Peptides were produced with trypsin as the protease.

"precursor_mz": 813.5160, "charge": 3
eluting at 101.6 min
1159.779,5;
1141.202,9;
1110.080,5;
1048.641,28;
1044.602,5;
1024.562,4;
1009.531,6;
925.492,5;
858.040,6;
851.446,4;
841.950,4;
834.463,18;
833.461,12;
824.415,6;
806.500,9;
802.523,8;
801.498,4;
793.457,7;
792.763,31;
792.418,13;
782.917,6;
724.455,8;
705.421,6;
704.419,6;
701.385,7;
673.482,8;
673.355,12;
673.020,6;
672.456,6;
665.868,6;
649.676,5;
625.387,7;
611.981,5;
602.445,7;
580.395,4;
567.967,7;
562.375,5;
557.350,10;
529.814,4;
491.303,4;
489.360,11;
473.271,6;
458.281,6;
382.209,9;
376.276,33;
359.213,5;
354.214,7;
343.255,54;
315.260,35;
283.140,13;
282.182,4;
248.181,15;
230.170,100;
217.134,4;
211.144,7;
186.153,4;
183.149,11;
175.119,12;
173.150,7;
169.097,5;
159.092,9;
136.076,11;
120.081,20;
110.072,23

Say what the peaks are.
y1 +K(tmt): 376.276
y2 +L: 489.360
y3 +L: 602.445
y4 +A: 673.482
y5 +E: 802.523
y6 +K(tmt): 1159.779
y6²⁺: 580.395
y8²⁺ +AL: 672.456
y10²⁺ +EE: 801.498
y11²⁺ +I: 858.040
y15²⁺: 1048.641
b1 +(tmt)-L: 343.255
b4 +PAN: 625.387
b5 +V: 724.455
a1: 315.260
internal-PAN: 283.140
internal-PANV: 382.209
tag ion: 230.170

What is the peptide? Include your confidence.
  (tmt)-LPANVIEEALK(tmt)EALLK(tmt) - near certain

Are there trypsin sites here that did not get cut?
No cut occurred after K11, so the count is 1.